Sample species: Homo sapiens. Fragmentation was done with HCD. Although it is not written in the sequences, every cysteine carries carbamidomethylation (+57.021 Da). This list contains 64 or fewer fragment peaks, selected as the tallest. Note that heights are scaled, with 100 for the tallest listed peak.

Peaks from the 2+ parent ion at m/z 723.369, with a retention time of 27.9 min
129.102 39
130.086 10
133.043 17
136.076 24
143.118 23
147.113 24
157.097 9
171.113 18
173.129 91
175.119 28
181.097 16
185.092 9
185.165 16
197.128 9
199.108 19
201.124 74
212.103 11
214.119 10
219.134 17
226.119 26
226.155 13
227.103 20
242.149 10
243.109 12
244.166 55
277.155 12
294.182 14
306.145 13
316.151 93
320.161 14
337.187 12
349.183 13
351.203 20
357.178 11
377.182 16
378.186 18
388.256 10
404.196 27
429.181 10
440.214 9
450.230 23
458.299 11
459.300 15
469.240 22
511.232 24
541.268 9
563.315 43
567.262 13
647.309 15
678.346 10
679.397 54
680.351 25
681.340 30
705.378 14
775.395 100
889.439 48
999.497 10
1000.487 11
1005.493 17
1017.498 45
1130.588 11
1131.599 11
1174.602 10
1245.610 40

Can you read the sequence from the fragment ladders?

The precursor sits at m/z 723.369 with charge 2+, so the neutral mass is 1444.723 Da.

y ions: C-terminus first, starting mass water plus a proton (19.018):
y1 175.119: +156.101 = R
y3 349.183: +174.064 = possibly S + S
y4 450.230: +101.047 = T
y5 563.315: +113.085 = L/I
y6 678.346: +115.031 = D
y7 775.395: +97.049 = P
y8 889.439: +114.044 = N
y9 1017.498: +128.059 = Q
y10 1130.588: +113.090 = L/I
y11 1245.610: +115.022 = D
From the last y ion to the intact peptide (MH+): 200.12 = a gap, perhaps L/I + S, or T + V

b series, read from the N-terminus, starting from a proton (1.007):
b2 201.124: +200.117 = a gap, perhaps L/I + S, or T + V
b3 316.151: +115.027 = D

Together the steps give {200.117}DLQNPDLT{174.064}R, with each open stretch written as its mass. Each L may be isoleucine.

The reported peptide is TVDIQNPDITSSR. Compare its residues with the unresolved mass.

The gap of 200.117 is TV, calculated 200.116.
The gap of 174.064 is SS, calculated 174.064.
Whole peptide: calculated 1444.716 Da, measured 1444.723.

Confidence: 99%
Fragment matches: a2 at 173.13, y1 at 175.12, b2 at 201.12, internal NP at 212.10, internal IQ at 242.15, internal QN at 243.11, b3 at 316.15, y3 at 349.18, internal DIQ at 357.18, internal NPDI at 440.21, y4 at 450.23, y5 at 563.32, y6 at 678.35, y7 at 775.40, y8 at 889.44, y9-H2O at 999.50, y9 at 1017.50, y10 at 1130.59, y10 isotope at 1131.60, y11 at 1245.61